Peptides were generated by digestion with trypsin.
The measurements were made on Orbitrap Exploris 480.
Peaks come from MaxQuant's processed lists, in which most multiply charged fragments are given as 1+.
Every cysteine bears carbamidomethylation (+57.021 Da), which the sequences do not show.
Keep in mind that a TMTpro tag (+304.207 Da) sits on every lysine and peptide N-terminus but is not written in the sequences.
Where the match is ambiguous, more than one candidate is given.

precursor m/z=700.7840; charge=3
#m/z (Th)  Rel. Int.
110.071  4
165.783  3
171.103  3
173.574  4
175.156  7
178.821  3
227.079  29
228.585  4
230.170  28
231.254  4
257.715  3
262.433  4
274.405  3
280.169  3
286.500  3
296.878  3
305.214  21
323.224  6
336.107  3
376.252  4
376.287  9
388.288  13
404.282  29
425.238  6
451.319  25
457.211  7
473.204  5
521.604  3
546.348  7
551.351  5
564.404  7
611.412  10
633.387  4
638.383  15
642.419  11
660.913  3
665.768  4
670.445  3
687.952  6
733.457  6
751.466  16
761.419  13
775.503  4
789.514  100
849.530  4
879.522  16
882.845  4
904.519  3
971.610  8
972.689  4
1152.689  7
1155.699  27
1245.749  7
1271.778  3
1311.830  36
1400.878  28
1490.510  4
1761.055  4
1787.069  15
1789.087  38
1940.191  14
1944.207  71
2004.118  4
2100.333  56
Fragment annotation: 451.319 -> y1; 564.404 -> y2; 789.514 -> y5; 611.412 -> y6^2; 775.503 -> y9^2; 404.282 -> b1; 551.351 -> b2; 638.383 -> b3; 751.466 -> b4; 879.522 -> b5; 1311.830 -> b6; 733.457 -> b8^2; 376.287 -> a1; 2100.333 -> precursor; 305.214 -> whole tag
Leading candidate: VFSIQKPGALK [99%]
Chemical formula: C80[13C]21H169N17[15N]6O23 | Theoretical neutral mass: 2099.3288 Da | Mass error: +0.6 ppm | Explained intensity: 44% | Backbone bonds with an ion: 9 of 10 | Neutral mass: 2099.330 Da | Order taken from the database: P7-G8